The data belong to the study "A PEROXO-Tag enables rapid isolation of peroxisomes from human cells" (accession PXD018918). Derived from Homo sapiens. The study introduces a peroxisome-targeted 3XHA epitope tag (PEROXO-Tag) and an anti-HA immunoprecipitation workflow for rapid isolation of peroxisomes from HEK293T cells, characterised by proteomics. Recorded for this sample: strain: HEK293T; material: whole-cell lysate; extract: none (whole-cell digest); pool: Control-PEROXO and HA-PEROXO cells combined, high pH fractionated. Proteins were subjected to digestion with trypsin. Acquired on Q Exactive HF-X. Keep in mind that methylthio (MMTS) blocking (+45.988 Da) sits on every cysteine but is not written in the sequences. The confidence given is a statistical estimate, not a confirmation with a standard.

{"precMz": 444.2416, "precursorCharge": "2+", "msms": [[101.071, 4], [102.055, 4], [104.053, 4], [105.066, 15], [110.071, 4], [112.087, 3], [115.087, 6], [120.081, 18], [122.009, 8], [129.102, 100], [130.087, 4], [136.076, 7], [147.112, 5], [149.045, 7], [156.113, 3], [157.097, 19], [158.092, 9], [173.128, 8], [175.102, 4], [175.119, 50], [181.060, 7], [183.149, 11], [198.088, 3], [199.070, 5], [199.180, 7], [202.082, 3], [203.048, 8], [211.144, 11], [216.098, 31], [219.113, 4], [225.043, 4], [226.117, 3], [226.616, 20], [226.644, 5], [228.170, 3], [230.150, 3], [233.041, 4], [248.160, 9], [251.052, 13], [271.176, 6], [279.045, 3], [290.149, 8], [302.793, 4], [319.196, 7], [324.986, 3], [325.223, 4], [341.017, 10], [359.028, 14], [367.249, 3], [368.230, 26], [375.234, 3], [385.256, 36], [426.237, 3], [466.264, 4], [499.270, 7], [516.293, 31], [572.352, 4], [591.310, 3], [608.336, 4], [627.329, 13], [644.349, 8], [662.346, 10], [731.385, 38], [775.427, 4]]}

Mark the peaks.
y1 at 175.119, y3 at 385.256, y4 at 516.293, y5 at 644.349, y6 at 731.385, b2 at 157.097, y1-17 at 158.092, y2-17 at 271.176, y3-17 at 368.230, y4-17 at 499.270, y5-17 at 627.329, b3-18 at 226.117, a2 at 129.102, PL-28 internal at 183.149, SQ-18 internal at 198.088, PL internal at 211.144, SQ internal at 216.098, Imm-Q at 101.071, Imm-M at 104.053, Imm-R-17 at 112.087

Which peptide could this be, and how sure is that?
1. GVSQMPLR [confident]

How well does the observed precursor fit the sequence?
Expected m/z 444.2420; deviation -0.9 ppm.